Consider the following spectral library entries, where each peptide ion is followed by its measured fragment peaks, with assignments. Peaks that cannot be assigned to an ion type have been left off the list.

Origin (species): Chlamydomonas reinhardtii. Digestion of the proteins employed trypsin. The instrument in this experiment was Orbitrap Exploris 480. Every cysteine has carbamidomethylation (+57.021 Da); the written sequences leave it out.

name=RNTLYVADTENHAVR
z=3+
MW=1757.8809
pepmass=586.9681
175.119 / 319 y1+
215.139 / 80 TL internal
241.646 / 95 y4++
274.188 / 106 y2+
298.667 / 75 y5++
345.225 / 226 y3+
372.199 / 150 b3+
413.712 / 203 y7++
457.288 / 74 a4+
482.284 / 223 y4+
485.283 / 515 b4+
506.745 / 116 y9++
581.297 / 160 precursor-NH3+++
596.328 / 379 y5+
620.352 / 214 a5+
648.347 / 999 b5+
719.423 / 192 a6+
725.369 / 204 y6+
747.416 / 418 b6+
790.461 / 72 a7+
818.452 / 119 b7+
826.417 / 304 y7+
933.482 / 351 b8+
941.444 / 383 y8+
995.465 / 84 y9-NH3+
1012.483 / 446 y9+
1111.554 / 87 y10+
1163.565 / 69 b10+
1277.616 / 97 b11+
Reliability: 99%

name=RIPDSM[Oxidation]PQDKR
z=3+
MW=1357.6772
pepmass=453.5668
158.093 / 116 y1-NH3+
175.119 / 730 y1+
226.120 / 83 PQ internal
270.193 / 137 b2+
303.215 / 519 y2+
322.181 / 323 y5++
418.241 / 143 y3+
432.234 / 471 precursor-CH4SO+++
482.271 / 459 b4+
546.300 / 138 y4+
551.295 / 456 b5-H2O+
569.305 / 604 b5+
626.330 / 159 y5-NH3+
643.354 / 999 y5+
716.338 / 129 b6+
Reliability: 99%

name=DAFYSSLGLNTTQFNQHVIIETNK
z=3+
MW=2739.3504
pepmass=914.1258
216.098 / 149 NT internal
251.103 / 142 YS internal
258.145 / 102 SLG internal
261.156 / 290 y2+
283.144 / 280 FY-CO internal
311.139 / 120 FY internal
334.140 / 999 b3+
345.177 / 159 y3-NH3+
362.204 / 446 y3+
473.236 / 186 y4-H2O+
491.247 / 552 y4+
497.203 / 176 b4+
604.331 / 496 y5+
717.416 / 467 y6+
786.415 / 129 y13++
816.485 / 199 y7+
836.938 / 134 y14++
885.448 / 135 y15-NH3++
893.960 / 285 y15++
950.499 / 113 y16++
953.544 / 270 y8+
970.503 / 166 y17-NH3++
979.013 / 473 y17++
1035.554 / 152 y18++
1079.072 / 171 y19++
1081.600 / 130 y9+
1122.588 / 257 y20++
1195.644 / 288 y10+
1204.121 / 127 y21++
1240.609 / 104 b22++
1342.714 / 311 y11+
1470.773 / 158 y12+
1571.820 / 195 y13+
1672.870 / 121 y14+
1786.911 / 125 y15+
Reliability: 99%